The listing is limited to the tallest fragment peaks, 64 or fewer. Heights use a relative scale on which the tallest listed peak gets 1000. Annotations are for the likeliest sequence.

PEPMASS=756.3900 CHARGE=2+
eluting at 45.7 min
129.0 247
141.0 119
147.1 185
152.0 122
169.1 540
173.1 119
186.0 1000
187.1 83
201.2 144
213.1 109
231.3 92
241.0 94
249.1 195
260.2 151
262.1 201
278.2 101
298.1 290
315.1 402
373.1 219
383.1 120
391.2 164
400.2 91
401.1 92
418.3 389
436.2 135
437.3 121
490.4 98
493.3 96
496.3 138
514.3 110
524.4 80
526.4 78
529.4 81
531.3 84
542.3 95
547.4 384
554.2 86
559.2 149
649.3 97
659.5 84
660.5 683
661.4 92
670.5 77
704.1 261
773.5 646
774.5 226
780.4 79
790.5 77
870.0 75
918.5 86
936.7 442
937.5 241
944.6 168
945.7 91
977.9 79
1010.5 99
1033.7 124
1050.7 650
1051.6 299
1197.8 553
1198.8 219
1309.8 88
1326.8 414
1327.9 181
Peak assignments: y1 (147.1), b2-NH3 (169.1), b2 (186.0), y2 (260.2), b3-NH3 (298.1), b3 (315.1), y4 (418.3), y5-H2O (529.4), y5 (547.4), b5-NH3 (559.2), y6 (660.5), y6 iso1 (661.4), y7 (773.5), y7 iso1 (774.5), y8 (936.7), y8 iso1 (937.5), y9 (1050.7), y9 iso1 (1051.6), y10 (1197.8), y10 iso1 (1198.8), y11-NH3 (1309.8), y11 (1326.8), y11 iso1 (1327.9)
Rank 1: GQEFNYIIEGTLK (high)
Theoretical neutral mass: 1510.7668 Da | Cleavages seen: 10 of 12 | Protein match: Transcriptional regulator, XRE family (Ccel_0495, B8I6I5) | Position in protein: 131-143 | Observed mass: 1510.765 Da | Residues whose order the peaks leave open: G1-Q2, G10-T11

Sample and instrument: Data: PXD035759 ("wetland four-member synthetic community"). Sample conditions: organism: Ruminiclostridium cellulolyticum + Desulfovibrio vulgaris + Methanospirillum hungatei + Methanosaeta concilii; strain: H10 + Hildenborough + JF-1 + GP6; material: cells (quad-culture cell pellet); medium: modified VM medium with 10 g/L cellulose. Protease for the digest: trypsin. Fragment spectra were generated by HCD and measured on LTQ Orbitrap Elite. Low-resolution MS/MS; allow 0.5 m/z on fragment masses.